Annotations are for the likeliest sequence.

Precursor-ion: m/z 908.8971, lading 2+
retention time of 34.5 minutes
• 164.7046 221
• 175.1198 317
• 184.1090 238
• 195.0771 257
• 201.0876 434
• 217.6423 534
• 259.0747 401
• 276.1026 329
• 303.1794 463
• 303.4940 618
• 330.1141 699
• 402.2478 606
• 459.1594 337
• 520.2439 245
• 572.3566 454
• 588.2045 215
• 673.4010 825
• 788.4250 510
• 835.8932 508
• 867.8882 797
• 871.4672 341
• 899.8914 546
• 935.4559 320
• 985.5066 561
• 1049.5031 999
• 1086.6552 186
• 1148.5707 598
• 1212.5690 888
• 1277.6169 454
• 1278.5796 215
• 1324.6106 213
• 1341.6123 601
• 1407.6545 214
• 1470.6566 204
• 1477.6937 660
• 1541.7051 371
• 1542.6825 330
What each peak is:
- y_1+, 175.1198
- int. AE, 201.0876
- b_2-NH3+, 259.0747
- b_2+, 276.1026
- y_2+, 303.1794
- b_3-NH3+, 330.1141
- y_3+, 402.2478
- b_4-NH3+, 459.1594
- y_5+, 572.3566
- b_5-NH3+, 588.2045
- y_6+, 673.4010
- y_7+, 788.4250
- y_8-CH4SO+, 871.4672
- precursor-H2O++, 899.8914
- y_8+, 935.4559
- y_9-CH4SO+, 985.5066
- y_9+, 1049.5031
- y_10-CH4SO+, 1148.5707
- y_10+, 1212.5690
- y_11-CH4SO+, 1277.6169
- y_11+, 1341.6123
- y_12+, 1470.6566
- y_13-CH4SO+, 1477.6937
- y_13+, 1541.7051
Best match: QM[Oxidation]AEEYNM[Oxidation]DTGIVQR (confidence 0.99)
Mods: oxidation on M2 and oxidation on M8 | Chemical formula: C73H117N21O29S2 | Monoisotopic mass: 1815.7767 Da | Mass error: +1.6 ppm | Intensity explained: 73% | Backbone bonds with an ion: 12 of 14 | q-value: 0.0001 | Neutral mass: 1815.780 Da

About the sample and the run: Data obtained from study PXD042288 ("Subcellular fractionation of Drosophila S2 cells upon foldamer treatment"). The biological source of the sample is Drosophila melanogaster. Recorded for this sample: material: cultured cells; medium: Schneider's Drosophila medium; time: 48 h. The protease here was trypsin. Setup: Q Exactive HF, HCD.